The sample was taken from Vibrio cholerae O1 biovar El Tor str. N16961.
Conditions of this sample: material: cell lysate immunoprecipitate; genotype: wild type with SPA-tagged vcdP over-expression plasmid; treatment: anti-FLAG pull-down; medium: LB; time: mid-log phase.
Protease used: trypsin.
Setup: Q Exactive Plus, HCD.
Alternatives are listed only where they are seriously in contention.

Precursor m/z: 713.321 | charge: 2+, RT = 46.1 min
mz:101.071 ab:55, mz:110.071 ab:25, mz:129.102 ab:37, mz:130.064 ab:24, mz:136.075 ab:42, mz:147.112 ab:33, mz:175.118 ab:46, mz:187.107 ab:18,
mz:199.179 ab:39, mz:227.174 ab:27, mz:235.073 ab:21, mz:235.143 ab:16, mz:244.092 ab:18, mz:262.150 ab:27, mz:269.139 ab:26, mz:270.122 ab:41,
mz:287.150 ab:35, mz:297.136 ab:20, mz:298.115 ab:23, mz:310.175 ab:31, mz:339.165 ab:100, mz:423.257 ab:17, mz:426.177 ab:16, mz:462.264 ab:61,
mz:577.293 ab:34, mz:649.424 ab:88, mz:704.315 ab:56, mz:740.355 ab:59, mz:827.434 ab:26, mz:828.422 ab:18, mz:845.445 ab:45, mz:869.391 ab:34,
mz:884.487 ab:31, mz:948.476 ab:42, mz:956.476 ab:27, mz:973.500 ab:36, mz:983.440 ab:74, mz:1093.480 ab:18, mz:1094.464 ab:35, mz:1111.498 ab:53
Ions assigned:
mz,ion
175.118,y1 +R
262.150,y2 +S
462.264,y4 +SI
577.293,y5 +D
740.355,y6 +Y
869.391,y7 +E
983.440,y8 +N
1111.498,y9 +Q
1093.480,y9-H2O
1094.464,y9-NH3
297.136,b2-H2O
298.115,b2-NH3
426.177,b3-NH3
101.071,a1
287.150,a2
704.315,prec-H2O++
244.092,internal-NE
136.075,imm Y
Best candidate: QWQNEYDSISR
Confidence in the match: 0.99
Lower-ranked matches: -
Modified residues: none
Molecular formula: C61H88N18O22
Monoisotopic mass: 1424.6321 Da
Backbone bonds with an ion: 8 of 10
From protein: Methyl-accepting chemotaxis protein (VC_A0658, Q9KLT3)
Measured neutral mass: 1424.627 Da
Order not fixed by the main ion series: Q1-W2, S8-I9